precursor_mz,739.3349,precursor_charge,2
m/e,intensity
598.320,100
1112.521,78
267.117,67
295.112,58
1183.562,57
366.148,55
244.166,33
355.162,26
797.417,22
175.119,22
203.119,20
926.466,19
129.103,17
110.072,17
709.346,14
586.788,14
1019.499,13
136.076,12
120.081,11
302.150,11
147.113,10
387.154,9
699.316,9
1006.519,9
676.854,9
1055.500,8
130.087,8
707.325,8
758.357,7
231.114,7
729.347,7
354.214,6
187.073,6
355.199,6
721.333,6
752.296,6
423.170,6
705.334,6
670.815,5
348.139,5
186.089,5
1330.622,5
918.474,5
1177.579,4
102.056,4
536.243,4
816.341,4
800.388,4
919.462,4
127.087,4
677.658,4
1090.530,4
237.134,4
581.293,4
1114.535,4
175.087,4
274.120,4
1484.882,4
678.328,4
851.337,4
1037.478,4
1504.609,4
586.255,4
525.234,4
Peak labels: imm(E) at 102.06 | imm(F) at 120.08 | y(1)-H2O at 129.10 | y(1)-NH3 at 130.09 | y(1) at 147.11 | internal GE at 187.07 | b(2)-CH4SO at 231.11 | y(2) at 244.17 | a(2) at 267.12 | b(2) at 295.11 | b(3)-CH4SO at 302.15 | b(3)-H2O at 348.14 | y(3)-H2O at 354.21 | internal QPE at 355.16 | y(3)-NH3 at 355.20 | b(3) at 366.15 | internal AGEE at 387.15 | b(4) at 423.17 | y(5)-NH3 at 581.29 | y(5) at 598.32 | y(6)-NH3 at 709.35 | b(7) at 752.30 | y(7) at 797.42 | y(8) at 926.47 | y(9) at 1055.50 | y(10) at 1112.52 | y(11) at 1183.56 | y(12) at 1330.62
Proposed peptide: M(ox)FAGEEAQPEQPK
Match confidence: very strong, 99%
PTMs: oxidation on M1 | Calculated monoisotopic mass: 1476.6555 Da | Mass error: -0.2 ppm | Intensity explained: 73% | Measured neutral mass: 1476.655 Da

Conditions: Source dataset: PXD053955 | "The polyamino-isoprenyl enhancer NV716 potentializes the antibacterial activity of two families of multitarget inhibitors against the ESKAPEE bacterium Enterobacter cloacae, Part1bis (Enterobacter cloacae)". This one is from Enterobacter cloacae. Conditions of this sample: strain: ATCC 23355; material: cell lysate; extract: streptavidin enrichment of click-labelled proteins. Proteins were digested with trypsin. Instrument for these spectra: Q Exactive Plus. Where isotope peaks gave a fragment's charge, it was converted to its singly charged m/z.